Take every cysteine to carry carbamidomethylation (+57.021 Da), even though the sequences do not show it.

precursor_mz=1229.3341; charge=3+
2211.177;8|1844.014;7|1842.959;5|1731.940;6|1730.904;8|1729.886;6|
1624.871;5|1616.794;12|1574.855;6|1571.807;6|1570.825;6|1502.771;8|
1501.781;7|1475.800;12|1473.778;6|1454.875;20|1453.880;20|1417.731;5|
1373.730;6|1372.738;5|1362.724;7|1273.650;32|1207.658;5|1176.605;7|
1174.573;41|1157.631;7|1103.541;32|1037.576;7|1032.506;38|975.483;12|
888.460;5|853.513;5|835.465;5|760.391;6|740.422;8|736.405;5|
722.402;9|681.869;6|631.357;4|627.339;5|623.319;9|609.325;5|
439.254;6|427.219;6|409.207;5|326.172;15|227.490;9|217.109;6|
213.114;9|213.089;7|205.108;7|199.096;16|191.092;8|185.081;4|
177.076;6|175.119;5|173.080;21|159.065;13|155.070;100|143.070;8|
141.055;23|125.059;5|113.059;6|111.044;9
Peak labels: 175.119 = y1 +R, 631.357 = y5, 760.391 = y6 +E, 888.460 = y7 +Q, 975.483 = y8 +S, 1032.506 = y9 +G, 1103.541 = y10 +A, 1174.573 = y11 +A, 1273.650 = y12 +V, 1372.738 = y13 +V, 1501.781 = y14 +E, 1616.794 = y15 +D, 1729.886 = y16 +L, 1842.959 = y17 +L, 2211.177 = y21, 1373.730 = y26++, 1473.778 = y28++ +IS, 326.172 = b3 +LPD, 439.254 = b4 +L, 740.422 = b7 +TTV, 853.513 = b8 +I, 1362.724 = b13, 681.869 = b13++, 1475.800 = b14 +L, 1730.904 = b17 +PGT, 1844.014 = b18 +L, 1157.631 = b22++, 722.402 = b7-H2O, 1207.658 = b12-H2O, 213.089 = int PD, 427.219 = int PDLT, 627.339 = int PDLTTV
Candidate peptides:
- LPDLTTVISVDAHLPGTLLLDEVVAAGSQEQNLTR [0.99]
Modifications: none
Calculated mass: 3684.9574 Da
Precursor error: +6.3 ppm
Cleavages seen: 22 of 34
Protein: Medium-chain acyl-CoA ligase ACSF2, mitochondrial (ACSF2, Q17QJ1)
Organism: Bos taurus
Precursor neutral mass: 3684.980 Da
Order taken from the database: L1-D3, T5-V7, V10-H13, P15-T17, Q31-T34

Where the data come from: The biological material was derived from Bos taurus. Conditions of this sample: strain: Holstein; material: rumen epithelium. The peptides result from digestion with trypsin. Recorded with HCD fragmentation (instrument: Q Exactive HF).